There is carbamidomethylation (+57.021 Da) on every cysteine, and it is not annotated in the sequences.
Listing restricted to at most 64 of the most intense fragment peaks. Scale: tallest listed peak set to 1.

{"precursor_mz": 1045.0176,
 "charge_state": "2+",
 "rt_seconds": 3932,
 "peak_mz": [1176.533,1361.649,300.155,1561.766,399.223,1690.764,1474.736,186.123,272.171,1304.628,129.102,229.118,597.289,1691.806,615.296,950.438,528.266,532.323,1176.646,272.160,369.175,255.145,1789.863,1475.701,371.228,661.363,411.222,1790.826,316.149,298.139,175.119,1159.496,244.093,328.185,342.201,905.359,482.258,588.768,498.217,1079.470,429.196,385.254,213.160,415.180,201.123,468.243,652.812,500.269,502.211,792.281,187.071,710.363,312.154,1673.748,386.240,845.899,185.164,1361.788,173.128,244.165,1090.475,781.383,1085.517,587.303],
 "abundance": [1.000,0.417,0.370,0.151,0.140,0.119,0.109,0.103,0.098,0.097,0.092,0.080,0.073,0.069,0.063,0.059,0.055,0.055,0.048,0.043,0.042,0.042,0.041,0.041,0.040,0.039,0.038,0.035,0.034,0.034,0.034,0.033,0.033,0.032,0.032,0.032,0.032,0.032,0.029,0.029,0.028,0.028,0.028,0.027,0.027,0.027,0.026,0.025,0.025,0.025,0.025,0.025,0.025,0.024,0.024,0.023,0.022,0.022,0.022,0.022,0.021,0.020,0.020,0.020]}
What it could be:
  ADIVESLGKPECEEFLPR (firm, 99%)
PTMs: only the fixed ones
Elemental formula: C91H145N23O31S
Matched intensity: 80%
Bond coverage: 14 of 17
Protein: Ubiquitin-like modifier-activating enzyme 6 (UBA6, A0AVT1)
Protein positions: 422-439
Observed mass: 2088.021 Da
Order not fixed by the main ion series: A1-D2, P10-E11, C12-E13
Labelled peaks:
173.128  SL-CO internal
175.119  y1
185.164  IV-CO internal
186.123  GK internal
187.071  b2
201.123  SL internal
213.160  IV internal
229.118  DI internal
255.145  y2-NH3
272.160  a3
272.171  y2
298.139  VES-H2O internal
300.155  b3
316.149  VES internal
328.185  DIV internal
342.201  IVE internal
371.228  a4
385.254  y3
386.240  SLGK internal
399.223  b4
500.269  a5
528.266  b5
532.323  y4
587.303  a6
588.768  y9++
597.289  b6-H2O
615.296  b6
652.812  y10++
661.363  y5
781.383  y13++
792.281  PECEEF internal
845.899  y14++
950.438  y7
1159.496  y9-NH3
1176.533  y9
1304.628  y10
1361.649  y11
1474.736  y12
1561.766  y13
1789.863  y15

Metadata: Material from Homo sapiens was analysed. Sample conditions: clinical group: histologically normal; time: adult; material: B cells; extract: basic reversed-phase peptide fractionation; method: basic reversed-phase fractionation, LTQ Orbitrap Elite; fraction: 07. The experiment used HCD for fragmentation.